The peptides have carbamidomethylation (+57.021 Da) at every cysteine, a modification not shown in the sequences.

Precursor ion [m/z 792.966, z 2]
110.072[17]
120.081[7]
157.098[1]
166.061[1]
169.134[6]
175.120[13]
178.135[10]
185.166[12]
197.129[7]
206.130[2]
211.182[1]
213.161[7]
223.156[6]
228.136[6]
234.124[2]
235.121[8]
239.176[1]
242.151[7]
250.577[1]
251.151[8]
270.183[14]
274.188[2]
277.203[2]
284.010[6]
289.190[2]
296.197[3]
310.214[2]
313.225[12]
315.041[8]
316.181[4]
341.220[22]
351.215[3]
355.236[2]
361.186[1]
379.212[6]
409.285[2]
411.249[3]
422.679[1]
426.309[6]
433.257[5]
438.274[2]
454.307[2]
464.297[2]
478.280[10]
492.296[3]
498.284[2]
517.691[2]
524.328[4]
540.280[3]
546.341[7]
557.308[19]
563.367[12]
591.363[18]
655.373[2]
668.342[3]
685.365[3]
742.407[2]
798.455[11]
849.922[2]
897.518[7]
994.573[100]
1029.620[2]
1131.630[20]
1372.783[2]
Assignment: IVGAIHPVIQPVGQ[Deamidated]R
P(correct): 99%
Other contenders: nothing close
Molecular formula: C72H121N21O19; Theoretical neutral mass: 1583.9148 Da; Backbone bonds with an ion: 11 of 14; Precursor neutral mass: 1583.917 Da
Peak identities: y1 = 175.120, y3 = 361.186, y5 = 557.308, y6 = 685.365, y7 = 798.455, y8 = 897.518, y9 = 994.573, y10 = 1131.630, y13 = 1372.783, b2 = 213.161, b3 = 270.183, b4 = 341.220, b5 = 454.307, b6 = 591.363, y5-17 = 540.280, y6-17 = 668.342, a2 = 185.166, a4 = 313.225, a5 = 426.309, a6 = 563.367, internal-VG = 157.098, internal-PV-28 = 169.134, internal-PV = 197.129, internal-IH-28 = 223.156, internal-VGA = 228.136, internal-HP = 235.121, internal-IQ = 242.151, internal-IH = 251.151, internal-PVI = 310.214, internal-GAIH = 379.212, internal-PVIQ = 438.274, imm. H = 110.072

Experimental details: Sampled organism(s): Homo sapiens. The experiment used HCD for fragmentation.